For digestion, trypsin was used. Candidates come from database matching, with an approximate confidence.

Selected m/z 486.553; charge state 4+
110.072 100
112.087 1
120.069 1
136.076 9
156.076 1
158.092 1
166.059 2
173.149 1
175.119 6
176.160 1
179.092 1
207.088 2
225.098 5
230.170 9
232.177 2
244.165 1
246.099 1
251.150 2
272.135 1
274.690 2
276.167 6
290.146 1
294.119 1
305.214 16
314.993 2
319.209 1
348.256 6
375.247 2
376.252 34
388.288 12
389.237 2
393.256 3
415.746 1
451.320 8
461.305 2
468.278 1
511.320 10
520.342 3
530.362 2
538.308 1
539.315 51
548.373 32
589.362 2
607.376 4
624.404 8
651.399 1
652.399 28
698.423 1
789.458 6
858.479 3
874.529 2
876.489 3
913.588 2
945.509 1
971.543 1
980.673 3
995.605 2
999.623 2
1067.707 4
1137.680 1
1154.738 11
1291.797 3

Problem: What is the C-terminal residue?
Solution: K = lysine.

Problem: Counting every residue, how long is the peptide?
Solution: It has 9 residues.

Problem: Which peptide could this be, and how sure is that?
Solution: (+304.21)-AYIHSSK(+304.21)PK(+304.21), 99%

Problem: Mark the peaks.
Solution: {"451.320": "y1", "548.373": "y2", "274.690": "y2 2+", "980.673": "y3", "1067.707": "y4", "1154.738": "y5", "1291.797": "y6", "376.252": "b1", "539.315": "b2", "652.399": "b3", "789.458": "b4", "876.489": "b5", "530.362": "y2-H2O", "858.479": "b5-H2O", "945.509": "b6-H2O", "348.256": "a1", "511.320": "a2", "624.404": "a3", "207.088": "internal HS-H2O", "225.098": "internal HS", "251.150": "internal IH", "520.342": "internal SK(+304.21)", "589.362": "internal SSK(+304.21)-H2O", "607.376": "internal SSK(+304.21)", "110.072": "immonium H", "136.076": "immonium Y", "305.214": "tag ion"}

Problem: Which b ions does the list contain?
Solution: b1, b2, b3, b4 and b5.

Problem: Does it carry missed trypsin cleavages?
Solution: Missed cleavages: none.

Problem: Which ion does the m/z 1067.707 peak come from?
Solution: The peak at m/z 1067.707 is the ion y4, which here means the last 4 residues (SKPK), charge 1+.